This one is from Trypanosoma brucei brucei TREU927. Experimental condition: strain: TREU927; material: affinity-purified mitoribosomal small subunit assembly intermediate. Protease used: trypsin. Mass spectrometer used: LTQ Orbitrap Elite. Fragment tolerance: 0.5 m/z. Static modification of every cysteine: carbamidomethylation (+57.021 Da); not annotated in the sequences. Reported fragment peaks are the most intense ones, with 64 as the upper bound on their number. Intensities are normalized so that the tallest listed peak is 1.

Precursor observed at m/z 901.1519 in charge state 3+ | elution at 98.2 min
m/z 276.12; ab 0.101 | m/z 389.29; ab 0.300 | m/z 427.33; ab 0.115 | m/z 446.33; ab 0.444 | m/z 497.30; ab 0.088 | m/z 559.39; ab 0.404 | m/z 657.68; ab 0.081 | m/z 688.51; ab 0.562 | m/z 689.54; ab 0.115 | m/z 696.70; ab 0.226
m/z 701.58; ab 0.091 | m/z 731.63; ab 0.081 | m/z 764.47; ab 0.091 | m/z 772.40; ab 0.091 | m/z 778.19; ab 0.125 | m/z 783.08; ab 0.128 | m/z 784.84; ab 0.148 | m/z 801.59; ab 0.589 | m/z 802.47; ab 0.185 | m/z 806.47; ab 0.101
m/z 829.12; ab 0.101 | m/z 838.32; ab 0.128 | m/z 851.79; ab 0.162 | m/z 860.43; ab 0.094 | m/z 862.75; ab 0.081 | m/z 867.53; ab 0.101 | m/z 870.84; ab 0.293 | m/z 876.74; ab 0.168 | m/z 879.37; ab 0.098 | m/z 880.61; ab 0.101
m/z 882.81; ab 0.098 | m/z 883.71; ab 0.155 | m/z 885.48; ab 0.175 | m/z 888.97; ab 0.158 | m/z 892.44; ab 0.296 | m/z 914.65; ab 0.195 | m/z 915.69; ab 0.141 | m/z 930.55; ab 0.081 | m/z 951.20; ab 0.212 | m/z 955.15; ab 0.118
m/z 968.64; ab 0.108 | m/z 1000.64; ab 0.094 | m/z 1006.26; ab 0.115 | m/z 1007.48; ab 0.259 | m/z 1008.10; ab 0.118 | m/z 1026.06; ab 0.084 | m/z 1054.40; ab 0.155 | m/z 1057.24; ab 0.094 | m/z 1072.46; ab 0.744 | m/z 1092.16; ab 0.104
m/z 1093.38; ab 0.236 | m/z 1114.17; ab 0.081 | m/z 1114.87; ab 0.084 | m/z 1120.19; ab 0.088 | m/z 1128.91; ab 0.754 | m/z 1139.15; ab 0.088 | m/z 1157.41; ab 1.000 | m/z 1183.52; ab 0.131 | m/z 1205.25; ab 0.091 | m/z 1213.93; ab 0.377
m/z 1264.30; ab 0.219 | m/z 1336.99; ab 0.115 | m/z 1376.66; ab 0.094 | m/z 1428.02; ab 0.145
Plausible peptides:
  MLDASTRPSLELICEALLELGITR, probability 0.90
Modified residues: only the fixed ones | Precursor error: +5.5 ppm | Cleavages seen: 8 of 23 | Protein match: Tetratricopeptide repeat (Tb06.4F7.470, Q585Z1) | Protein's organism: Trypanosoma brucei | Order taken from the database: M1-A16
Assignments: 1157.41 -> b21++, 1128.91 -> b20++, 1072.46 -> b19++ or b10, 801.59 -> y7, 688.51 -> y6, 446.33 -> y4, 559.39 -> y5, 1213.93 -> b22++, 389.29 -> y3, 1007.48 -> b18++, 1264.30 -> b23++, 951.20 -> b17++, 914.65 -> y8, 802.47 -> y7 M+1, 885.48 -> b16-H2O++, 689.54 -> y6 M+1, 968.64 -> y9-NH3, 276.12 -> y2